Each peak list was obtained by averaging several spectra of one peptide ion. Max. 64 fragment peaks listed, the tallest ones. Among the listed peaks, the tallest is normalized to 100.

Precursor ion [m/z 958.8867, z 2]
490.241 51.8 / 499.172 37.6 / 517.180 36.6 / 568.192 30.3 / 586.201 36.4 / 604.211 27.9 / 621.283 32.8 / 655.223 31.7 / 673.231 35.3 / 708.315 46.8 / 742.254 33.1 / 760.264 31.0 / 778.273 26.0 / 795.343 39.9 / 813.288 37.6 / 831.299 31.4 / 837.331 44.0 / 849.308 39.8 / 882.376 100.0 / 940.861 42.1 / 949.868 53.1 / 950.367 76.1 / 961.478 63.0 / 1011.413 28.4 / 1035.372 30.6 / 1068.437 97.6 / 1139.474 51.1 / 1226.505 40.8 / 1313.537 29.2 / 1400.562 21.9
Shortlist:
1. ENEGSSSSAGESSSMDIDK	secure, 99%
Labelled peaks: 490.241 y4, 499.172 b5-H2O, 517.180 b5, 586.201 b6-H2O, 604.211 b6, 621.283 y5, 673.231 b7-H2O, 708.315 y6, 760.264 b8-H2O, 778.273 b8, 795.343 y7, 831.299 b9-H2O, 837.331 y17++, 849.308 b9, 882.376 y8, 949.868 p-H2O++, 950.367 p-NH3++, 1011.413 y9, 1035.372 b11, 1068.437 y10, 1139.474 y11, 1226.505 y12, 1313.537 y13, 1400.562 y14

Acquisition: Organism of origin: Zea mays. Ion dissociation was performed by CID.